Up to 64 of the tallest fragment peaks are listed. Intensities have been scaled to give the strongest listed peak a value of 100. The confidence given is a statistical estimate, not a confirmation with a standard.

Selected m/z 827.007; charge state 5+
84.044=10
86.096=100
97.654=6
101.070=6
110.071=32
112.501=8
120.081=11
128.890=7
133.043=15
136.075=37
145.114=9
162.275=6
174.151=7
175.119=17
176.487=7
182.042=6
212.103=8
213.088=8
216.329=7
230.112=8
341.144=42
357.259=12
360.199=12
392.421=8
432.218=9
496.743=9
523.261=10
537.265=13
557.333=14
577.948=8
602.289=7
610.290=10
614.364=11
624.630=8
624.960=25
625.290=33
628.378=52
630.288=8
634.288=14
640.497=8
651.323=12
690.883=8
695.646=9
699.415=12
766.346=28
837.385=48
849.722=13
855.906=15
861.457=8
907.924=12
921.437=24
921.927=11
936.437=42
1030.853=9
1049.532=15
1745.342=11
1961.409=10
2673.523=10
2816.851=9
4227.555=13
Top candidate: [+144.1021]-IVAEAAC[+57.0215]AEGETIHNMPGGATPDQVYAALLVADQYGQR (highly likely)
Chemical formula: C175[13C]3H280N49[15N]O59S2 | Calculated monoisotopic mass: 4129.9959 Da | Explained intensity: 63% | Backbone bonds with an ion: 14 of 37 | Precursor neutral mass: 4129.999 Da | Stretches of unproven order: I1-V2, A3-E4, C7-N15, P17-L29, G36-Q37
Labelled peaks:
84.044  imm E-H2O
86.096  imm L/I
101.070  imm Q
110.071  imm H
133.043  imm C(cam)
136.075  imm Y
175.119  y1
212.103  int PGG
213.088  int PD
230.112  int GAT
341.144  int PDQ
357.259  b2
360.199  y3
523.261  y4
557.333  b4
628.378  b5
634.288  y5-NH3
651.323  y5
699.415  b6
766.346  y6
837.385  y7
855.906  b15²⁺
921.437  b16²⁺
936.437  y8
1049.532  y9

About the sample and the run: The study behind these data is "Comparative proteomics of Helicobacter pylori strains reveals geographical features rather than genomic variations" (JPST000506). Sample details: organism: Helicobacter pylori. The digestion used trypsin.